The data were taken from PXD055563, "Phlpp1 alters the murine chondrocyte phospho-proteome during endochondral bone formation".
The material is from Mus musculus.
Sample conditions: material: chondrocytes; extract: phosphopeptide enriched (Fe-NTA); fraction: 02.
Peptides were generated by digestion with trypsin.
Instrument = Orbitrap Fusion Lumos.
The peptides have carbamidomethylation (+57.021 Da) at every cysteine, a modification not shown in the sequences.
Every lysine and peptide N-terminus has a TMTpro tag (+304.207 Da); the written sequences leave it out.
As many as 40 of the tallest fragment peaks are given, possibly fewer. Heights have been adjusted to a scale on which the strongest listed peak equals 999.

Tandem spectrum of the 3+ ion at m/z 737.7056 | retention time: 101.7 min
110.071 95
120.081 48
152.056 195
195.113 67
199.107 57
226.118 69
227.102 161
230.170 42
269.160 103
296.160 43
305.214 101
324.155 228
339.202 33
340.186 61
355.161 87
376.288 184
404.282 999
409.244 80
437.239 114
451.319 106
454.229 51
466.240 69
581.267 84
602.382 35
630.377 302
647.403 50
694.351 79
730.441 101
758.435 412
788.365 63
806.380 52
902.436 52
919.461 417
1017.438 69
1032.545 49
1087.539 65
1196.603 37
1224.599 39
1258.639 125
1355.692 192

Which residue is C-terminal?
Leucine or isoleucine (L/I)

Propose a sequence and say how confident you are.
VPEQPPELPQLDS(ph)QHL
Certainty: 0.99

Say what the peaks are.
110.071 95 imm(H)
120.081 48 unknown
152.056 195 unknown
195.113 67 int. PP
199.107 57 int. PE-CO
226.118 69 int. QP
227.102 161 int. PE
230.170 42 unknown
269.160 103 y2
296.160 43 unknown
305.214 101 cleaved tag
324.155 228 int. PPE
339.202 33 int. LPQ
340.186 61 int. PEL
355.161 87 int. PEQ
376.288 184 a1
404.282 999 b1
409.244 80 unknown
437.239 114 int. PPEL
451.319 106 unknown
454.229 51 int. PQLD
466.240 69 y4-H3PO4
581.267 84 y5-H3PO4
602.382 35 a3
630.377 302 b3
647.403 50 unknown
694.351 79 y6-H3PO4
730.441 101 a4
758.435 412 b4
788.365 63 unknown
806.380 52 unknown
902.436 52 unknown
919.461 417 y8-H3PO4
1017.438 69 y8
1032.545 49 y9-H3PO4
1087.539 65 unknown
1196.603 37 unknown
1224.599 39 unknown
1258.639 125 y11-H3PO4
1355.692 192 y12-H3PO4

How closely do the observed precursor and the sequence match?
The m/z should be 737.7054 in theory, so the error is +0.2 ppm.

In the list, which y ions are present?
y2 and y8.

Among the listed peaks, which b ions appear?
b1, b3 and b4.

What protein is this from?
Nucleobindin-1 (Nucb1, Q02819), residues 444 to 459.